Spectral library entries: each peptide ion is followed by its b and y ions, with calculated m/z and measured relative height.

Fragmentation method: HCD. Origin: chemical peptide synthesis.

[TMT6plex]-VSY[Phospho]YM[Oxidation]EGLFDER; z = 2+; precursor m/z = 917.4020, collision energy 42
<pre>
175.12 <36> = y1
304.16 <100> = y2
329.24 <29> = b1
416.27 <17> = b2
419.19 <5> = y3
566.26 <3> = y4
659.30 <10> = b3
679.34 <3> = y5
736.36 <14> = y6
822.36 <11> = b4
865.41 <4> = y7
</pre>

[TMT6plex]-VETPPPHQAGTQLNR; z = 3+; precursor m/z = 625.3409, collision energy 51
<pre>
175.12 <10> = y1
289.16 <3> = y2
329.24 <22> = b1
402.25 <2> = y3
458.28 <61> = b2
530.30 <2> = y4
559.33 <100> = b3
688.37 <3> = y6
759.41 <4> = y7
887.47 <3> = y8
1024.53 <1> = y9
</pre>

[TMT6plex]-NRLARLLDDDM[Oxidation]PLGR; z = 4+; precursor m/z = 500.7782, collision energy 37
<pre>
175.12 <18> = y1
221.64 <15> = y4 2+
232.14 <8> = y2
250.66 <5> = b2 2+
280.85 <3> = b5 3+
318.55 <1> = b6 3+
345.22 <12> = y3
356.24 <2> = b7 3+
394.58 <42> = b8 3+
420.77 <2> = b5 2+
432.92 <37> = b9 3+
442.28 <50> = y4
471.27 <100> = b10 3+
500.31 <50> = b2
520.28 <12> = b11 3+
533.86 <2> = b7 2+
589.31 <4> = y5
590.32 <1> = b13 3+
591.37 <4> = b8 2+
648.88 <3> = b9 2+
704.34 <2> = y6
706.40 <13> = b10 2+
779.91 <2> = b11 2+
819.37 <1> = y7
</pre>

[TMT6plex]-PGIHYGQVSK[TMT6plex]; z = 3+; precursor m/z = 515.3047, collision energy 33
<pre>
232.16 <2> = y2 2+
317.70 <87> = b4 2+
345.72 <1> = y4 2+
376.28 <23> = y1
384.24 <9> = b2
399.23 <22> = b5 2+
427.74 <40> = b6 2+
455.76 <3> = y6 2+
463.31 <100> = y2
491.77 <71> = b7 2+
497.33 <71> = b3
524.29 <5> = y7 2+
541.30 <17> = b8 2+
562.38 <55> = y3
584.82 <2> = b9 2+
634.39 <55> = b4
690.43 <17> = y4
747.46 <58> = y5
797.45 <4> = b5
854.47 <7> = b6
910.52 <14> = y6
982.53 <2> = b7
</pre>

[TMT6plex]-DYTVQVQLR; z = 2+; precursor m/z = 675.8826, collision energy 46
<pre>
175.12 <74> = y1
288.20 <11> = y2
345.20 <69> = b1
416.26 <7> = y3
508.26 <43> = b2
515.33 <5> = y4
609.31 <100> = b3
643.39 <6> = y5
708.38 <44> = b4
742.46 <7> = y6
836.44 <35> = b5
843.50 <6> = y7
935.50 <4> = b6
1006.57 <19> = y8
</pre>

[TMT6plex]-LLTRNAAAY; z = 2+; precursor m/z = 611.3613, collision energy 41
<pre>
182.08 <100> = y1
253.12 <37> = y2
343.25 <81> = b1
357.25 <44> = b4 2+
414.27 <39> = b5 2+
449.79 <35> = b6 2+
456.34 <70> = b2
485.31 <63> = b7 2+
520.82 <41> = b8 2+
557.39 <33> = b3
665.34 <10> = y6
766.38 <14> = y7
879.47 <44> = y8
898.57 <6> = b6
969.60 <6> = b7
</pre>

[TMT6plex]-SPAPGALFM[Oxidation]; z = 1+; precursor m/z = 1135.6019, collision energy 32
<pre>
166.05 <3> = y1
313.12 <8> = y2
317.20 <40> = b1
414.26 <3> = b2
426.21 <2> = y3
485.29 <100> = b3
497.24 <1> = y4
582.34 <3> = b4
639.37 <18> = b5
651.32 <47> = y6
710.40 <56> = b6
722.35 <2> = y7
819.41 <14> = y8
823.49 <53> = b7
970.56 <28> = b8
</pre>

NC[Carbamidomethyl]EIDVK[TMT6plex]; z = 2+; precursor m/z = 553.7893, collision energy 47
<pre>
275.08 <44> = b2
376.28 <100> = y1
404.12 <16> = b3
475.34 <87> = y2
590.37 <47> = y3
703.46 <16> = y4
832.50 <6> = y5
</pre>

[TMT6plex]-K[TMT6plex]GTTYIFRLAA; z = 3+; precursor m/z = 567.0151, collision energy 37
<pre>
161.09 <13> = y2
274.18 <2> = y3
294.22 <11> = b1 2+
322.73 <6> = b2 2+
373.25 <15> = b3 2+
423.78 <21> = b4 2+
505.31 <68> = b5 2+
561.85 <100> = b6 2+
577.35 <14> = y5
635.38 <26> = b7 2+
690.43 <14> = y6
713.43 <3> = b8 2+
853.49 <13> = y7
954.54 <10> = y8
1009.61 <3> = b5
1055.59 <3> = y9
1112.61 <14> = y10
1122.69 <2> = b6
</pre>